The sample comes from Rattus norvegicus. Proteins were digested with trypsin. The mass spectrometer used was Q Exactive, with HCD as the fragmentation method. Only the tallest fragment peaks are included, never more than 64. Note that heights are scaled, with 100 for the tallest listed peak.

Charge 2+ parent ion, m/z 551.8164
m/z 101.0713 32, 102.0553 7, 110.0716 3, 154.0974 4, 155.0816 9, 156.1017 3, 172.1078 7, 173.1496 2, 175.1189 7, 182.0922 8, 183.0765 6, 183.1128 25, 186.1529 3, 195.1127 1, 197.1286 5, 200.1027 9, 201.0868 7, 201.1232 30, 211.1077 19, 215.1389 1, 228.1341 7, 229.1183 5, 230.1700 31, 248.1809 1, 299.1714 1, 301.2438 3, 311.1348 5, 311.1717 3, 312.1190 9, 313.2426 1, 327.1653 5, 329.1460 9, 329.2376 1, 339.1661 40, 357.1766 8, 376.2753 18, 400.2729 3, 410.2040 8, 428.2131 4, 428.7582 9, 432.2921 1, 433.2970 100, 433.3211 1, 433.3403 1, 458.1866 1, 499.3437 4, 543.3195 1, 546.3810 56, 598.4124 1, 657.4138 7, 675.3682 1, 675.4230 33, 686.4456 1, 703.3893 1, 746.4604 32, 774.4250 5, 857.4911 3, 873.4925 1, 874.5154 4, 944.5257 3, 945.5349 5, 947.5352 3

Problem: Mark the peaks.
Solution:
y1 +K[TMT6plex]: 376.2753
y2 +G: 433.2970
y3 +I: 546.3810
y4 +E: 675.4230
y5 +A: 746.4604
y6 +Q: 874.5154
b2 +EV: 229.1183
b3 +Q: 357.1766
b4 +A: 428.2131
y4-H2O: 657.4138
y6-NH3: 857.4911
y6-H2O++: 428.7582
b2-H2O: 211.1077
b3-H2O: 339.1661
b4-H2O: 410.2040
a1: 102.0553
a2: 201.1232
int. QA-CO: 172.1078
int. AE-H2O: 183.0765
int. QA: 200.1027
int. AE: 201.0868
int. VQ: 228.1341
int. VQA: 299.1714
int. QAE-H2O: 311.1348
int. QAE: 329.1460
immonium Q: 101.0713
intact tag: 230.1700

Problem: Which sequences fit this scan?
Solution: EVQAEIGK[TMT6plex] - good, 90%

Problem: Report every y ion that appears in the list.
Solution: y1, y2, y3, y4, y5 and y6.